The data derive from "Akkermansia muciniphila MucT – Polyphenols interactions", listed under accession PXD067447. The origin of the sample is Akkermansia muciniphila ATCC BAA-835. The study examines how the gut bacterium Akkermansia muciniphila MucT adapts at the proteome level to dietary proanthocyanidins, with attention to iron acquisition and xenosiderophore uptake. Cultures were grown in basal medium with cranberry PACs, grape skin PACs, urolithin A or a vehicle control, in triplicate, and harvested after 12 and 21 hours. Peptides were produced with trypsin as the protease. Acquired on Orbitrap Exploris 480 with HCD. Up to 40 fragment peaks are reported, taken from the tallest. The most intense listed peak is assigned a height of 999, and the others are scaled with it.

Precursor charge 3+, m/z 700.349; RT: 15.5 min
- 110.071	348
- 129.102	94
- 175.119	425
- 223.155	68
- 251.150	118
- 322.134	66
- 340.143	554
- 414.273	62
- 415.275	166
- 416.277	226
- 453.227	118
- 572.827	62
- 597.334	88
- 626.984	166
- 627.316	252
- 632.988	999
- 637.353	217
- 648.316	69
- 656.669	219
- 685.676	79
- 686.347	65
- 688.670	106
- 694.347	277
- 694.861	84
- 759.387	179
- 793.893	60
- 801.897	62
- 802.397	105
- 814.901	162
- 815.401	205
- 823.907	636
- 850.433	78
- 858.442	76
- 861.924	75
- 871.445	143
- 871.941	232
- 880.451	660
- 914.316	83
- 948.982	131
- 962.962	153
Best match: MAHLEEDENTRVLETRR (confidence 99%)
Mods: none
Monoisotopic mass: 2098.0225 Da
Cleavages seen: 9 of 16
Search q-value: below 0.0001
Explained peaks: 175.119 -> y1 | 572.827 -> y9++ | 637.353 -> y10++ | 694.861 -> y11++ | 759.387 -> y12++ | 823.907 -> y13++ | 880.451 -> y14++ | 948.982 -> y15++ | 632.988 -> y15+++ | 656.669 -> y16+++ | 340.143 -> b3 | 453.227 -> b4 | 962.962 -> b16++ | 686.347 -> y11-NH3++ | 814.901 -> y13-H2O++ | 815.401 -> y13-NH3++ | 871.445 -> y14-H2O++ | 871.941 -> y14-NH3++ | 322.134 -> b3-H2O | 694.347 -> prec-H2O+++ | 223.155 -> internal HL-CO | 251.150 -> internal HL | 110.071 -> immonium H